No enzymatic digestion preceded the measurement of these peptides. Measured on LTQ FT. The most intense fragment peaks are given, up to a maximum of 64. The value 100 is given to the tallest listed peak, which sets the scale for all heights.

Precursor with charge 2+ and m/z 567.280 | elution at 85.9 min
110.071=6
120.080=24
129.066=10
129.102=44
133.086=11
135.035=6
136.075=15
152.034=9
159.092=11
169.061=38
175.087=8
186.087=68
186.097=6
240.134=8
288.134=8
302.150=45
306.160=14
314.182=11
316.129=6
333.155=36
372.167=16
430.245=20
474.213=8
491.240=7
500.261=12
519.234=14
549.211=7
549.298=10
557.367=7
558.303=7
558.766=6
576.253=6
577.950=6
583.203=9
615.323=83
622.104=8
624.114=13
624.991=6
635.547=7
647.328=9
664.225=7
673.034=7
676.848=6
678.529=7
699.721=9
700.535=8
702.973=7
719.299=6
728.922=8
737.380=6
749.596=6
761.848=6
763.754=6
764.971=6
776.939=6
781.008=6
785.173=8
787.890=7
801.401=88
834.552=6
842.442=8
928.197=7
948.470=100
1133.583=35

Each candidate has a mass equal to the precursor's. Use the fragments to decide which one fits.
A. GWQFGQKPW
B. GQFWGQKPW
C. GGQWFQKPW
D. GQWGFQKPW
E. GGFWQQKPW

Option B. How many b and y ions does each candidate match? 7 for A, 10 for B, 4 for C, 7 for D and 4 for E.

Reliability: 99%
Interpreted peaks: immonium F = 120.080 | immonium W = 159.092 | b2-NH3 = 169.061 | b2 = 186.087 | y2 = 302.150 | internal GQK = 314.182 | b3-NH3 = 316.129 | b3 = 333.155 | internal WGQ = 372.167 | y3 = 430.245 | a4 = 491.240 | internal WGQK = 500.261 | b4 = 519.234 | y4 = 558.303 | p-NH3++ = 558.766 | b5 = 576.253 | y5 = 615.323 | y6 = 801.401 | y7 = 948.470